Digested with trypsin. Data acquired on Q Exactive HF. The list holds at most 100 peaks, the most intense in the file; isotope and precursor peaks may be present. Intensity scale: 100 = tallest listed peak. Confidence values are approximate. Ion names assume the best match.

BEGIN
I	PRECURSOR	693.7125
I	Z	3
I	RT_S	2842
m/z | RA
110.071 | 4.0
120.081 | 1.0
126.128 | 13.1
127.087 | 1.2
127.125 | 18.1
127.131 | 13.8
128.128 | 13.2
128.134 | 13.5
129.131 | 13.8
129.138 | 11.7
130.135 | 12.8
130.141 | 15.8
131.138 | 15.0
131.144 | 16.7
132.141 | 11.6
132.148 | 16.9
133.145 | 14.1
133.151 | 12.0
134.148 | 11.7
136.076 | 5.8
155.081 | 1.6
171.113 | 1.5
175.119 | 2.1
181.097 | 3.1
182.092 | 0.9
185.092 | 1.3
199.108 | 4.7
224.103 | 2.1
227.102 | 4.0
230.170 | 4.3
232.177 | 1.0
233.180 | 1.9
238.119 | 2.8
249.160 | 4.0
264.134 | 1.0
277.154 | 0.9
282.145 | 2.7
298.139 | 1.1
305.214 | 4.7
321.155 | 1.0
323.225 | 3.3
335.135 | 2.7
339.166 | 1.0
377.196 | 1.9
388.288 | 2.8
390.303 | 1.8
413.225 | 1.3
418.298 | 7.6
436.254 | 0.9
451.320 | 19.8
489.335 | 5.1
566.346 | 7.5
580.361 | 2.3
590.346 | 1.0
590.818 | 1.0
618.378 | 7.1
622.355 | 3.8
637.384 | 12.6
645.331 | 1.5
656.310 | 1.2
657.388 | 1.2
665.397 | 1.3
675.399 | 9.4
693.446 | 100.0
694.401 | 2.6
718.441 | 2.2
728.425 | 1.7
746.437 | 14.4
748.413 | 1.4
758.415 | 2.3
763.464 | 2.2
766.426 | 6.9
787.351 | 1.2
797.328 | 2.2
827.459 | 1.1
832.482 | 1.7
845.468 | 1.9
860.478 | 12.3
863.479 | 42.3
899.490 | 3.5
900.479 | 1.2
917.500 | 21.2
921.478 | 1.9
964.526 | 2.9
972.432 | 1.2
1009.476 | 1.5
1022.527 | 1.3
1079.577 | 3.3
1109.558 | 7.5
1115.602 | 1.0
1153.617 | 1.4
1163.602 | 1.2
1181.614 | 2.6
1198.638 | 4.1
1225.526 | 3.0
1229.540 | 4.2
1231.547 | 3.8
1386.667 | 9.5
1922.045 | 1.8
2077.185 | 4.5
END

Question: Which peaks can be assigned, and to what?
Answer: 451.320 y1 +K[TMTpro]; 566.346 y2 +D; 637.384 y3 +A; 766.426 y4 +E; 863.479 y5 +P; 964.526 y6 +T; 418.298 b1 +[TMTpro]-I; 489.335 b2 +A; 618.378 b3 +E; 675.399 b4 +G; 746.437 b5 +A; 860.478 b6 +N; 917.500 b7 +G; 1115.602 b9 +PT; 748.413 y4-H2O; 845.468 y5-H2O; 657.388 b4-H2O; 728.425 b5-H2O; 899.490 b7-H2O; 900.479 b7-NH3; 1198.638 b10-H2O; 390.303 a1; 718.441 a5; 832.482 a6; 127.087 internal GP-CO; 155.081 internal GP; 171.113 internal PT-CO; 181.097 internal PT-H2O; 199.108 internal PT; 227.102 internal PE; 298.139 internal PEA; 305.214 whole tag; 126.128 reporter ion; 127.125 reporter ion; 127.131 reporter ion; 128.128 reporter ion; 128.134 reporter ion; 129.131 reporter ion; 129.138 reporter ion; 130.135 reporter ion; 130.141 reporter ion; 131.138 reporter ion; 131.144 reporter ion; 132.141 reporter ion; 132.148 reporter ion; 133.145 reporter ion; 133.151 reporter ion; 134.148 reporter ion

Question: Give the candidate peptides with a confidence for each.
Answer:
* [TMTpro]-IAEGANGPTTPEADK[TMTpro] (confidence 99%)

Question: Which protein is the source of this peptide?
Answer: Glutamate dehydrogenase 1, mitochondrial (Glud1, P10860), residues 401 to 415.